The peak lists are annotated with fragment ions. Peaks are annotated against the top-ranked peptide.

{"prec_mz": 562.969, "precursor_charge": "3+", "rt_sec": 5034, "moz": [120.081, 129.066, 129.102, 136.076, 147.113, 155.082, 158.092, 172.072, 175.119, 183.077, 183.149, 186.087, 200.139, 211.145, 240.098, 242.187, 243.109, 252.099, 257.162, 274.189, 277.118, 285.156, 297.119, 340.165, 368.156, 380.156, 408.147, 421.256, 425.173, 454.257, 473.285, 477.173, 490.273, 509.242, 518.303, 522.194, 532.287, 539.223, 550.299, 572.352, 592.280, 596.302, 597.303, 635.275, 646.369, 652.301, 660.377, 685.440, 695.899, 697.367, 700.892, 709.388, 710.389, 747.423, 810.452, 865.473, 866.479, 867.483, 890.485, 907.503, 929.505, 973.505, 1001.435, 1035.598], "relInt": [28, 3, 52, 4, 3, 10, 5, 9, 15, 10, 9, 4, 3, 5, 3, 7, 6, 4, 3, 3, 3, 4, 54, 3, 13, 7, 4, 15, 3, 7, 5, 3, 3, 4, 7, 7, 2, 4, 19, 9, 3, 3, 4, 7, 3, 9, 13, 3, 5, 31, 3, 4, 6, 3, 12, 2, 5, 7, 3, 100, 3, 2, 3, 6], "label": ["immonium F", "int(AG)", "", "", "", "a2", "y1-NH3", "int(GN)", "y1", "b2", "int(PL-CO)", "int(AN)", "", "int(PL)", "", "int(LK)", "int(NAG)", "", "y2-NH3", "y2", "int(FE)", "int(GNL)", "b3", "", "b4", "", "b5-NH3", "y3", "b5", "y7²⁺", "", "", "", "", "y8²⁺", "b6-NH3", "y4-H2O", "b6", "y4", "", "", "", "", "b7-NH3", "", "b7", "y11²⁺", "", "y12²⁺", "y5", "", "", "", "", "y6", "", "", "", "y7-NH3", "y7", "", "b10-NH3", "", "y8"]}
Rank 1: [Glu->pyro-Glu]-EANAGNLKPLFEFVR, 75%
Neutral mass: 1685.885 Da

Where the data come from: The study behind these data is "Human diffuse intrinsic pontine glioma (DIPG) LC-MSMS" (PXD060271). Taxon: Homo sapiens. Sample conditions: material: cells; extract: anti-Flag immunoprecipitation. The digest was prepared with trypsin. For these measurements the instrument was Q Exactive HF and fragmentation was done by HCD.